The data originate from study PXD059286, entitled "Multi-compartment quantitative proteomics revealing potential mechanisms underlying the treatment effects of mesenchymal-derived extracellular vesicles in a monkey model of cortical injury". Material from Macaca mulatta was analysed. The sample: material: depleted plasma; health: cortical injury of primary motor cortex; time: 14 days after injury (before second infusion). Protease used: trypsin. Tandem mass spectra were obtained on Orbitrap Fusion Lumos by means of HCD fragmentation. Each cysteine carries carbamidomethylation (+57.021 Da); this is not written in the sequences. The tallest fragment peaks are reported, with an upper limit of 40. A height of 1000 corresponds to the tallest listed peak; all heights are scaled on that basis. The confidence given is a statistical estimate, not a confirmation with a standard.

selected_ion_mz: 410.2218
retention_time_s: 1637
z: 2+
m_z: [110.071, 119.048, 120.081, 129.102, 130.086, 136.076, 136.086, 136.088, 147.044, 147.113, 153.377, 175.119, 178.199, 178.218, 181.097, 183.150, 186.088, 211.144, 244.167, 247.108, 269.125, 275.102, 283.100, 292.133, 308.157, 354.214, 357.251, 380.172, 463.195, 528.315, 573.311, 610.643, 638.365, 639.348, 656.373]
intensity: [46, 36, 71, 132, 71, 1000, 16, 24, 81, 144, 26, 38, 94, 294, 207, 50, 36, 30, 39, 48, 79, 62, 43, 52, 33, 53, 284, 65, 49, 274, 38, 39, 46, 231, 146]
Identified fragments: y1-H2O = 129.102; y1-NH3 = 130.086; immonium Y = 136.076; y1 = 147.113; internal PL-CO = 183.150; internal QG = 186.088; internal PL = 211.144; internal GNP = 269.125; b2-NH3 = 275.102; b2 = 292.133; y3 = 357.251; b4 = 463.195; y5 = 528.315; y6-NH3 = 639.348; y6 = 656.373
Proposed sequence: YQGNPLK - strong, 95%
Modifications: none; Elemental formula: C37H58N10O11; Calculated mass: 818.4287 Da